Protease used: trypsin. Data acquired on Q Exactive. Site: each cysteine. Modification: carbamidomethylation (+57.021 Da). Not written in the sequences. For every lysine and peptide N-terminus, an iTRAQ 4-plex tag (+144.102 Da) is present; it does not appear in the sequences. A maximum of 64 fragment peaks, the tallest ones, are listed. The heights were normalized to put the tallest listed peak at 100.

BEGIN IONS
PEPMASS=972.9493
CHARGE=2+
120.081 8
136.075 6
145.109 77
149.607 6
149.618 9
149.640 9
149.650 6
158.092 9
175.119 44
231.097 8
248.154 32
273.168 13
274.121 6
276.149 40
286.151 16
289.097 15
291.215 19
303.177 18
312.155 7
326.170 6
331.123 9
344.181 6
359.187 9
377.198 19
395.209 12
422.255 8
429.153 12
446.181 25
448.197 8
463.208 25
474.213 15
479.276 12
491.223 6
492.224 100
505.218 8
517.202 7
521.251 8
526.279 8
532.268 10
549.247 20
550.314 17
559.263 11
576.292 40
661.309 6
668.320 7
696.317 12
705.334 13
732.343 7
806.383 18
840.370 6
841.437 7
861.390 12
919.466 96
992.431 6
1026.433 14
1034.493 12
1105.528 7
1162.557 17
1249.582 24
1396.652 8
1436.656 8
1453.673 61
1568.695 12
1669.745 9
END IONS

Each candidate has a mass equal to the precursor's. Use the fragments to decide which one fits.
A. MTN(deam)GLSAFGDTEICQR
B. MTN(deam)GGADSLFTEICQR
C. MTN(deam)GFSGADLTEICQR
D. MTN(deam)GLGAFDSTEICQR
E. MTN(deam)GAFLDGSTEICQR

(C)

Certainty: very strong, 99%
Ion assignments:
m/z 492.224: b(3)
m/z 919.466: y(7)
m/z 145.109: cleaved tag
m/z 1453.673: y(13)
m/z 175.119: y(1)
m/z 576.292: y(4)
m/z 276.149: b(1)
m/z 248.154: a(1)
m/z 446.181: y(3)-NH3
m/z 463.208: y(3)
m/z 1249.582: y(11)
m/z 549.247: b(4)
m/z 377.198: b(2)
m/z 806.383: y(6)
m/z 303.177: y(2)
m/z 1162.557: y(10)
m/z 286.151: y(2)-NH3
m/z 289.097: CQ internal
m/z 474.213: b(3)-H2O
m/z 1026.433: b(9)
m/z 705.334: y(5)
m/z 696.317: b(5)
m/z 1568.695: y(14)
m/z 1034.493: y(8)
m/z 559.263: y(4)-NH3
m/z 158.092: y(1)-NH3
m/z 1669.745: y(15)
m/z 359.187: b(2)-H2O
m/z 331.123: SGAD internal
m/z 120.081: imm F
m/z 231.097: TE internal
m/z 1396.652: y(12)
m/z 521.251: a(4)
m/z 1436.656: y(13)-NH3
m/z 1105.528: y(9)
m/z 668.320: a(5)
m/z 344.181: LTE internal
m/z 840.370: b(7)
m/z 274.121: IC internal
m/z 326.170: LTE-H2O internal